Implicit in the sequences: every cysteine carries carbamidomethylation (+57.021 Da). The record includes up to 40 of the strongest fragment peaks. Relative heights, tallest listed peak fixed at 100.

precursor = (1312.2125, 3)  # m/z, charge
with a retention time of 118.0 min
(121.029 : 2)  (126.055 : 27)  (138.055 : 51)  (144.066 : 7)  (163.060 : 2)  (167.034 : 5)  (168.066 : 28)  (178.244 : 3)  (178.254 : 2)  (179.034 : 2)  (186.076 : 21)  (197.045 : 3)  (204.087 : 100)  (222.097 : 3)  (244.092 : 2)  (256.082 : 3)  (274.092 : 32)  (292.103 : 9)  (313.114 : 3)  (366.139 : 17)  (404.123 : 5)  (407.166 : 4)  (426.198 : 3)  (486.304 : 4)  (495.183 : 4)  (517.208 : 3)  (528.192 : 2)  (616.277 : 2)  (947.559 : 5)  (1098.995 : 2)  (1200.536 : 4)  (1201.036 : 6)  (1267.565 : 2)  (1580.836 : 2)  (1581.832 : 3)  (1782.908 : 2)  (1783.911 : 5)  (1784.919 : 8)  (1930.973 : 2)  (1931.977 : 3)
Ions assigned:
244.09 → b2 +DQ
404.12 → b3 +C
517.21 → b4 +I
616.28 → b5 +V
138.06 → oxonium HexNAc fragment
144.07 → oxonium HexNAc fragment
168.07 → oxonium HexNAc-2H2O
186.08 → oxonium HexNAc-H2O
204.09 → oxonium HexNAc
366.14 → oxonium HexHexNAc
528.19 → oxonium Hex2HexNAc
1099.00 → Y0^2
1200.54 → Y1^2
1201.04 → Y1^2 iso1
Proposed peptide: DQCIVDDITYNVNDTFHK, glycosylated (about 1737 Da of glycan, composition uncertain), taking the precursor as the M+1 isotope peak
Certainty: fairly high, 90%

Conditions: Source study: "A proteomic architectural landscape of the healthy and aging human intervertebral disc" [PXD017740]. The sample is from Homo sapiens. Sample conditions: material: intervertebral disc; extract: 4M guanidine hydrochloride extract, tryptic peptides; fraction: high pH reversed-phase fraction 2. Proteolysis: trypsin. MS instrument: Orbitrap Fusion Lumos | fragmentation: HCD.